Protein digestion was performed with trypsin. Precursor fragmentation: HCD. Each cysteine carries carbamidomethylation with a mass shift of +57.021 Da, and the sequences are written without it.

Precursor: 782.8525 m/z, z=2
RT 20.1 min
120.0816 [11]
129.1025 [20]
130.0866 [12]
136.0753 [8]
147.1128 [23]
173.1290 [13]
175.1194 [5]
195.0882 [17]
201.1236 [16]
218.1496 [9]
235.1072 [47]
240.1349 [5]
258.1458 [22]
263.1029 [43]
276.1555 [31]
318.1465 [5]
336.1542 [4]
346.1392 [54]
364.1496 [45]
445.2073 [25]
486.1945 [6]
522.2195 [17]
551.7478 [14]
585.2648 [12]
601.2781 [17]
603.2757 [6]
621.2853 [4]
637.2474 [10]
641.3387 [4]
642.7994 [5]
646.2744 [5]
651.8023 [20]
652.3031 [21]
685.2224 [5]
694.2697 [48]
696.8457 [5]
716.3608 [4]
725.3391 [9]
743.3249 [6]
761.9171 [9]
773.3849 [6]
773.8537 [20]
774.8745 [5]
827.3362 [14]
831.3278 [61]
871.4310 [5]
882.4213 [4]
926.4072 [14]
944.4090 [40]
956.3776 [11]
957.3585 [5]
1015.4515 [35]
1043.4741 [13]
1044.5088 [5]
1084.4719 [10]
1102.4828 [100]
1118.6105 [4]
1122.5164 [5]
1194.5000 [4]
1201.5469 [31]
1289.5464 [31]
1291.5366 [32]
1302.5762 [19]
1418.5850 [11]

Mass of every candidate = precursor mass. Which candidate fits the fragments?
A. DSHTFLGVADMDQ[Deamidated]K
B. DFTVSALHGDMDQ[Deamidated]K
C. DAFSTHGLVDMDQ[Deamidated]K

Pick B, DFTVSALHGDMDQ[Deamidated]K.

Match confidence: 0.99
Assigned peaks:
120.0816  F immonium
129.1025  y1-H2O
130.0866  y1-NH3
147.1128  y1
173.1290  TV-CO internal
195.0882  HG internal
201.1236  TV internal
235.1072  a2
258.1458  y2-H2O
263.1029  b2
276.1555  y2
336.1542  a3
346.1392  b3-H2O
364.1496  b3
445.2073  b4-H2O
522.2195  y4
551.7478  y10++
601.2781  y11++
603.2757  b6-H2O
621.2853  b6
637.2474  y5
642.7994  y12-H2O++
651.8023  y12++
652.3031  y12++ isotope
694.2697  y6
716.3608  b7-H2O
725.3391  y13++
773.8537  precursor-H2O++
831.3278  y7
871.4310  b8
926.4072  y8-H2O
944.4090  y8
1015.4515  y9
1043.4741  b10
1084.4719  y10-H2O
1102.4828  y10
1201.5469  y11
1289.5464  b12
1418.5850  b13